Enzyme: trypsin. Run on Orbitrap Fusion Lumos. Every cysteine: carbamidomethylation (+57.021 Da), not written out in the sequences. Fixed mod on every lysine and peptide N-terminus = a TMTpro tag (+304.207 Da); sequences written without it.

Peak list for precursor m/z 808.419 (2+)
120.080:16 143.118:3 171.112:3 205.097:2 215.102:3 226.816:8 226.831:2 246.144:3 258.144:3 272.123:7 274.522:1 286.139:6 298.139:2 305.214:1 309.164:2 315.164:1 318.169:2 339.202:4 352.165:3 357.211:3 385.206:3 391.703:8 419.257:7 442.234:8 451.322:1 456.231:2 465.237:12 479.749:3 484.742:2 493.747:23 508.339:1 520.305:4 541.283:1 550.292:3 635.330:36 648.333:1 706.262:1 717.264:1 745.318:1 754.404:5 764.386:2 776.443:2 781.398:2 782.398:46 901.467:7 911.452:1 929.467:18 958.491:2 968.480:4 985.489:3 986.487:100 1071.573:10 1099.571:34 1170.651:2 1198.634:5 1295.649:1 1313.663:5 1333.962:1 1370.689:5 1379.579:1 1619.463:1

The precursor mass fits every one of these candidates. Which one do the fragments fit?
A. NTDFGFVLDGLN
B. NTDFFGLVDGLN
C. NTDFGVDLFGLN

NTDFFGLVDGLN, labeled B.

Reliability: near certain, 99%
Marked peaks: 120.080 is imm. F; 143.118 is internal GL-CO; 171.112 is internal GL; 205.097 is internal FG; 215.102 is internal VD; 246.144 is y2; 272.123 is internal VDG; 286.139 is y3-NH3; 305.214 is intact tag; 352.165 is internal FFG; 385.206 is internal GLVD; 419.257 is b1; 520.305 is b2; 635.330 is b3; 754.404 is a4; 764.386 is b4-H2O; 782.398 is b4; 901.467 is a5; 911.452 is b5-H2O; 929.467 is b5; 958.491 is a6; 968.480 is b6-H2O; 986.487 is b6; 1071.573 is a7; 1099.571 is b7; 1170.651 is a8; 1198.634 is b8; 1295.649 is b9-H2O; 1313.663 is b9; 1370.689 is b10